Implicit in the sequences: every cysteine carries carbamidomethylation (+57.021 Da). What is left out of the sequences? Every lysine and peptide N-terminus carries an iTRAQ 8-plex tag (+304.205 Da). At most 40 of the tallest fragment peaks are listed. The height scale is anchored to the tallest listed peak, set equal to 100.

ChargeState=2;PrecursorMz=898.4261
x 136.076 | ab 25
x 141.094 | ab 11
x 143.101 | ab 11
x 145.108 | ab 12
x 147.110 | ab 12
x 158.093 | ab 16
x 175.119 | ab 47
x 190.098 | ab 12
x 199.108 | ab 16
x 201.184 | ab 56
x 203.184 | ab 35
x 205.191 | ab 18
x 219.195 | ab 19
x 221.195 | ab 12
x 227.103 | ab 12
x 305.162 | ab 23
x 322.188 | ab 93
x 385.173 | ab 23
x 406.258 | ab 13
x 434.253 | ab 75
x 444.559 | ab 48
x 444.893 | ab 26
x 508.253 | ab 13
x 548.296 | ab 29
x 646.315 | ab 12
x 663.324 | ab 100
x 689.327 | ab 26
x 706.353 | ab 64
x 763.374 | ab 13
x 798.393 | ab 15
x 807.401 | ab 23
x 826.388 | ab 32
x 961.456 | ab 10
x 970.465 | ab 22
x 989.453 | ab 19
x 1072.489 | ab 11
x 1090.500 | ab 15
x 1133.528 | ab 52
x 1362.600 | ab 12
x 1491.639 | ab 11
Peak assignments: y1 (175.119), y2 (322.188), y4 (508.253), y6 (706.353), y7 (807.401), y8 (970.465), y9 (1133.528), y11 (1362.600), b1 (434.253), b2 (548.296), b3 (663.324), b4 (826.388), b5 (989.453), b6 (1090.500), y1-NH3 (158.093), y2-NH3 (305.162), y6-NH3 (689.327), b6-H2O (1072.489), a1 (406.258), a4 (798.393), a5 (961.456), TP internal (199.108), PTGE internal (385.173), Imm-Y (136.076)
Match: ENDYYTPTGEFR
Certainty: 0.99
Bonds covered: 9 of 11

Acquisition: The specimen is from Rattus rattus. Sample details: material: INS-1E insulinoma cells; strain: INS-1E. The protease used was trypsin. Peptides were fragmented with HCD and the spectra were recorded on LTQ Orbitrap Velos.